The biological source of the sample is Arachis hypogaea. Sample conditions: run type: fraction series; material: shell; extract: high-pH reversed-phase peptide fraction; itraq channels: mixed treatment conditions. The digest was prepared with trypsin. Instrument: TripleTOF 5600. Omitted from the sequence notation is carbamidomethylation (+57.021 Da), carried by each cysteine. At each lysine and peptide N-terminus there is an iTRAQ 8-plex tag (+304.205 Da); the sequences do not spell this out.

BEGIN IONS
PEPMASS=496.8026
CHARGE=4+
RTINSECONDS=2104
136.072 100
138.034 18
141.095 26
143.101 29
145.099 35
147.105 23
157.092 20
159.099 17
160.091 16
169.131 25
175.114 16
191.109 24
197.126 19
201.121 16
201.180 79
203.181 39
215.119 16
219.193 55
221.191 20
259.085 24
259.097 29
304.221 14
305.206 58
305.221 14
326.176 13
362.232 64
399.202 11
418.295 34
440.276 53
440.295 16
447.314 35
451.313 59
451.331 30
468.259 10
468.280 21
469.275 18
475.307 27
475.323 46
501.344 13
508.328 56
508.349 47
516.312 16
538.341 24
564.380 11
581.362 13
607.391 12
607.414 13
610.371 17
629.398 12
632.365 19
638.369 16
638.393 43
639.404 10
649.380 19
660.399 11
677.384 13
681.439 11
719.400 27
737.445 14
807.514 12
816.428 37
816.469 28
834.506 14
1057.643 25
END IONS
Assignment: GLYPVETISIVGK - firm
Mods: only the fixed ones | Elemental formula: C78[13C]14H154N20[15N]2O25 | Monoisotopic mass: 1983.1866 Da | Mass error: -2.7 ppm | Explained intensity: 18% | Cleavages seen: 8 of 12 | Neutral mass: 1983.181 Da | Order taken from the database: P4-V5, E6-I8, S9-I10
Fragment assignments:
b1	362.232
y1	451.313
b2	475.323
y2	508.349
y3	607.414
b3	638.393
y5	807.514
b5	834.506